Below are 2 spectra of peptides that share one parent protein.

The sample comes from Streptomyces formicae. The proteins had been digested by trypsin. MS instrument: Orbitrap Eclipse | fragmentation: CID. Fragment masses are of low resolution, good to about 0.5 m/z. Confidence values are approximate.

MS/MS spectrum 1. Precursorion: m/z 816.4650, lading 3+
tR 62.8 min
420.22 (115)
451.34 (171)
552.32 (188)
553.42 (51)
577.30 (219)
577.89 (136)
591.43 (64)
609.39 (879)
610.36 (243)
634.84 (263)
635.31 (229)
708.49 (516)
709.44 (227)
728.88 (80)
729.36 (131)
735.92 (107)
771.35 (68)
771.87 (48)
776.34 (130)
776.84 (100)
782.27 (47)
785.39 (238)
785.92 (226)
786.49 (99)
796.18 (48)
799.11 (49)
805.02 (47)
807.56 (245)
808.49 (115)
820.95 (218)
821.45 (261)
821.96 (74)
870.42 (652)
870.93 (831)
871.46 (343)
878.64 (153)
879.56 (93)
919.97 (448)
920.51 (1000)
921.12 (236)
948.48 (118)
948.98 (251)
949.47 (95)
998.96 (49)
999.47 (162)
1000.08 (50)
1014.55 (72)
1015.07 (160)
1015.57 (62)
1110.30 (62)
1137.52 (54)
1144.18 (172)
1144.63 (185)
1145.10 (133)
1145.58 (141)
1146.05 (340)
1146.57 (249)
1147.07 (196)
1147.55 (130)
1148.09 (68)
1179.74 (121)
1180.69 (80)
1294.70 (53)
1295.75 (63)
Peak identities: 451.34 is y1 +K[+304.2071]; 552.32 is y2 +T; 609.39 is y3 +G; 708.49 is y4 +V; 807.56 is y5 +V; 878.64 is y6 +A; 1179.74 is y9 +TSL; 1294.70 is y10 +D; 1015.07 is y14^2; 420.22 is b1 +[+304.2071]-D; 577.30 is b5^2; 634.84 is b6^2 +D; 729.36 is b8^2 +TS; 785.39 is b9^2 +L; 820.95 is b10^2 +A; 870.93 is b11^2 +V; 919.97 is b12^2 +V; 948.98 is b13^2 +G; 999.47 is b14^2 +T; 591.43 is y3-H2O; 553.42 is y2 13C; 610.36 is y3 13C; 709.44 is y4 13C; 808.49 is y5 13C; 879.56 is y6 13C; 1180.69 is y9 13C
Peptide: [+304.2071]-DGK[+304.2071]EDDTSLAVVGTK[+304.2071] 99%

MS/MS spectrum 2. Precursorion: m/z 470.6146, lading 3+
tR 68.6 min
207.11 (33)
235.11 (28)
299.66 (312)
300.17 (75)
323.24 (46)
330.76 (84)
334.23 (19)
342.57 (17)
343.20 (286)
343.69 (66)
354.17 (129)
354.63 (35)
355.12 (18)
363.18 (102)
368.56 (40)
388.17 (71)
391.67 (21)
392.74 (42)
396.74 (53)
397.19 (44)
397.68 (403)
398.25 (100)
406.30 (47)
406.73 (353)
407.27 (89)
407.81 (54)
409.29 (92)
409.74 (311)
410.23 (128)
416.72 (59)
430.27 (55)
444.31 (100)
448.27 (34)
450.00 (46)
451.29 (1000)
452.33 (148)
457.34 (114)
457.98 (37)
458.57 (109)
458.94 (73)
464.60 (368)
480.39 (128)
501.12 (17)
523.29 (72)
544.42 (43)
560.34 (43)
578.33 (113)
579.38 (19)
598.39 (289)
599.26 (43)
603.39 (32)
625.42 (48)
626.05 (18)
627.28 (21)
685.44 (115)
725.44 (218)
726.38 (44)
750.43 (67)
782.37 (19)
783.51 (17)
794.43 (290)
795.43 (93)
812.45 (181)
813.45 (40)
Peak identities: 451.29 is y1 +K[+304.2071]; 598.39 is y2 +F; 299.66 is y2^2; 685.44 is y3 +S; 343.20 is y3^2; 416.72 is y4^2 +F; 578.33 is b3 +[+304.2071]-ATT; 725.44 is b4 +F; 363.18 is b4^2; 812.45 is b5 +S; 406.73 is b5^2; 480.39 is b6^2 +F; 560.34 is b3-H2O; 354.17 is b4-H2O^2; 794.43 is b5-H2O; 397.68 is b5-H2O^2; 464.60 is precursor-H2O^3; 452.33 is y1 13C; 579.38 is b3 13C; 599.26 is y2 13C; 726.38 is b4 13C; 795.43 is b5-H2O 13C; 813.45 is b5 13C
Peptide: [+304.2071]-ATTFSFK[+304.2071] 98%

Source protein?
DUF8017 domain-containing protein (KY5_1024, A0A291Q358).

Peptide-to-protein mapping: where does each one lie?
DGKEDDTSLAVVGTK (245-259), ATTFSFK (332-338).

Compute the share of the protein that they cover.
22 of 380 residues (6%).